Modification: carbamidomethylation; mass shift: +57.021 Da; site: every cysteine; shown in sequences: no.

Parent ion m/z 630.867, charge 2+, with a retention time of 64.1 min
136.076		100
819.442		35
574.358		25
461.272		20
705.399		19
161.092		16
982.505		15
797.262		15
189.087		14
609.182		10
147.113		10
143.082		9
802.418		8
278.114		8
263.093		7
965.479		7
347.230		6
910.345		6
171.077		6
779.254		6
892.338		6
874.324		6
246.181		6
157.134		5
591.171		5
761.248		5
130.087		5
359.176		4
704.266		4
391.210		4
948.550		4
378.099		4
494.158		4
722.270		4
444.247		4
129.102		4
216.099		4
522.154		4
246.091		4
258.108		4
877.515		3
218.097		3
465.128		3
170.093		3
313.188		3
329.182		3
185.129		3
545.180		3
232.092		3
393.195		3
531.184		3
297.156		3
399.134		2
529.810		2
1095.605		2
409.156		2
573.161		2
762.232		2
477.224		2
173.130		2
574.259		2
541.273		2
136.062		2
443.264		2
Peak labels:
147.113: y1 +K
877.515: y7
948.550: y8 +A
185.129: b2 +AL
313.188: b3 +Q
129.102: y1-H2O
130.087: y1-NH3
157.134: a2
Proposed sequence: ALQAFTQILQK
Chance of being right: 30%
Next best: none of these (confidence 70%)
Measured neutral mass: 1259.719 Da

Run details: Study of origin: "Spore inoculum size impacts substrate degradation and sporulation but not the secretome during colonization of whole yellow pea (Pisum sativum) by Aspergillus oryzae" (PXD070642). Organisms in this study: Lathyrus oleraceus and Aspergillus oryzae RIB40. Experimental condition: material: aqueous extract of colonized pea; time: 7 days; medium: whole yellow pea (solid-state fermentation). For digestion, trypsin was used. Instrument for these spectra: Orbitrap Exploris 480.